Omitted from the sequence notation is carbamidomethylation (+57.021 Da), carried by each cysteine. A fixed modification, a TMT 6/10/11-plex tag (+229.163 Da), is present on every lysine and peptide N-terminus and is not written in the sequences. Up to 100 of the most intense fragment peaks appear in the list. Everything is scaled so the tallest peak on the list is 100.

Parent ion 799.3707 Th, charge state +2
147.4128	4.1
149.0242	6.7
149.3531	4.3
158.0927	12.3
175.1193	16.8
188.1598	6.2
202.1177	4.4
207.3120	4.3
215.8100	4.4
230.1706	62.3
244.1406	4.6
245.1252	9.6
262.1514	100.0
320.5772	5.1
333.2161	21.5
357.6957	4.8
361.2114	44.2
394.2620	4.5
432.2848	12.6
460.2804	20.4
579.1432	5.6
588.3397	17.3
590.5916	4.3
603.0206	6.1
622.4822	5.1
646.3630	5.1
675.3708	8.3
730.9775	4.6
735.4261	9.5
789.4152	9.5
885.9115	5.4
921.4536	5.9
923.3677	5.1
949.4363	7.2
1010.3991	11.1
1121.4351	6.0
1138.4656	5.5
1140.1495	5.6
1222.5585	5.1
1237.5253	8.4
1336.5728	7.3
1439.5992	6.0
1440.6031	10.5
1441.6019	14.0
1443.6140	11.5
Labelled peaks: {"y1+ +R": 175.1193, "y2+ +S": 262.1514, "y9+": 923.3677, "y10+ +S": 1010.3991, "y11+ +Q": 1138.4656, "y12+ +V": 1237.5253, "b1+ +M": 361.2114, "b2+ +V": 460.2804, "b3+ +Q": 588.3397, "b4+ +S": 675.3708, "b6+ +GG": 789.4152, "b7+ +C": 949.4363, "y1-NH3+": 158.0927, "y2-H2O+": 244.1406, "y2-NH3+": 245.1252, "y11-NH3+": 1121.4351, "a1+": 333.2161, "a2+": 432.2848, "a7+": 921.4536, "intact tag": 230.1706}
Peptide call: MVQSGGCSANDSR
Est. probability: 99%
Modified residues: only the fixed ones
Molecular formula: C58[13C]4H105N20[15N]O24S2
Theoretical neutral mass: 1596.7187 Da
Precursor mass error: +5.1 ppm
Share of listed intensity explained: 72%
Taxon: Mus musculus
Stretches of unproven order: S8-D11

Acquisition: Sample organism: Mus musculus. Conditions of this sample: material: spinal cord, Triton X-100 insoluble fraction; extract: 0.5% Triton X-100 insoluble fraction. Digestion enzyme: trypsin. MS instrument: Orbitrap Fusion Lumos.